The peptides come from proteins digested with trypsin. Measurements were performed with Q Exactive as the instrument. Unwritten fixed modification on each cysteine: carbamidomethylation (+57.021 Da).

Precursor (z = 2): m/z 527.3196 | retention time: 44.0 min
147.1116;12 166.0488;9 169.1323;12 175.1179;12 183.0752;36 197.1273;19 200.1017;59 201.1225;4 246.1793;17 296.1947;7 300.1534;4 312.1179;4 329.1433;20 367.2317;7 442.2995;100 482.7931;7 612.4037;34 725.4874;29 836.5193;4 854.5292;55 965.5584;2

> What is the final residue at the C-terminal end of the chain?
K, lysine.

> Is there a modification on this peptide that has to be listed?
Negative.

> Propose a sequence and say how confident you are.
1. AQELGIPVVK, probability 0.99

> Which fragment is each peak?
y1 147.1116 | y2 246.1793 | y4 442.2995 | y6 612.4037 | y7 725.4874 | y8 854.5292 | b2 200.1017 | b3 329.1433 | y8-H2O 836.5193 | y9-NH3 965.5584 | y9-H2O(2+) 482.7931 | b2-NH3 183.0752 | b3-NH3 312.1179 | int. PV-CO 169.1323 | int. PV 197.1273 | int. PVV 296.1947 | int. ELG 300.1534 | int. GIPV 367.2317

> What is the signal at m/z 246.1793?
m/z 246.1793, ion y2, the last 2 residues (VK), charge 1+.